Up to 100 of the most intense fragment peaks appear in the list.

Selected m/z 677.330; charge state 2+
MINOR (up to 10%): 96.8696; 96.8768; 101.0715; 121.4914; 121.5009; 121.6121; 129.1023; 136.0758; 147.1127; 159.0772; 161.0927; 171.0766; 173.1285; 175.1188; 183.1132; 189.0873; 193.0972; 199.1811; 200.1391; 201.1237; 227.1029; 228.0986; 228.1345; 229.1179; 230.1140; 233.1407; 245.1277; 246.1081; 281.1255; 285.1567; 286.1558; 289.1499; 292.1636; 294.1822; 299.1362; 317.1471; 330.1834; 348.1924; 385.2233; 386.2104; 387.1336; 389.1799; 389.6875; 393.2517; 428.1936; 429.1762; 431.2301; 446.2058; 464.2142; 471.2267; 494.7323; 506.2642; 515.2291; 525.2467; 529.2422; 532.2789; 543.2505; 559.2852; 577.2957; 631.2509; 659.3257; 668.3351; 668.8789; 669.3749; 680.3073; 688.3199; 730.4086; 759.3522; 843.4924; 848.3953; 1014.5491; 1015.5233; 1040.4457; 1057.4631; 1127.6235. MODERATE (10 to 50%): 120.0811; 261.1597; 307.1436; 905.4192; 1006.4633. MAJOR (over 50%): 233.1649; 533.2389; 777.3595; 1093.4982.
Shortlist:
  FISTGAPFPEC[Carbamidomethyl]K [99%]
Modified residues: carbamidomethylation on C11
Chemical formula: C62H92N14O18S
Calculated mass: 1352.6435 Da
Matched intensity: 82%
Bond coverage: 9 of 11
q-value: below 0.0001
Annotation: 120.0811 is imm(F); 129.1023 is y1-18; 147.1127 is y1; 159.0772 is TG internal; 161.0927 is ST-28 internal; 171.0766 is ST-18 internal; 173.1285 is IS-28 internal; 183.1132 is IS-18 internal; 189.0873 is ST internal; 201.1237 is IS internal; 227.1029 is PE internal; 228.0986 is STG-18 internal; 230.1140 is TGA internal; 233.1649 is a2; 245.1277 is PF internal; 246.1081 is STG internal; 261.1597 is b2; 307.1436 is y2; 317.1471 is STGA internal; 330.1834 is b3-18; 348.1924 is b3; 387.1336 is PEC[Carbamidomethyl] internal; 389.1799 is y6^2+; 431.2301 is b4-18; 471.2267 is PFPE internal; 494.7323 is y9-18^2+; 506.2642 is b5; 515.2291 is y4-18; 533.2389 is y4; 559.2852 is b6-18; 577.2957 is b6; 631.2509 is PFPEC[Carbamidomethyl] internal; 680.3073 is y5; 759.3522 is y6-18; 777.3595 is y6; 848.3953 is y7; 905.4192 is y8; 1006.4633 is y9; 1093.4982 is y10

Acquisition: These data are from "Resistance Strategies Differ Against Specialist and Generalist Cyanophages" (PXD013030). Sample details: organism: Synechococcus; treatment: cyanophage infection. The digestion used trypsin. Which instrument and fragmentation? Q Exactive and HCD.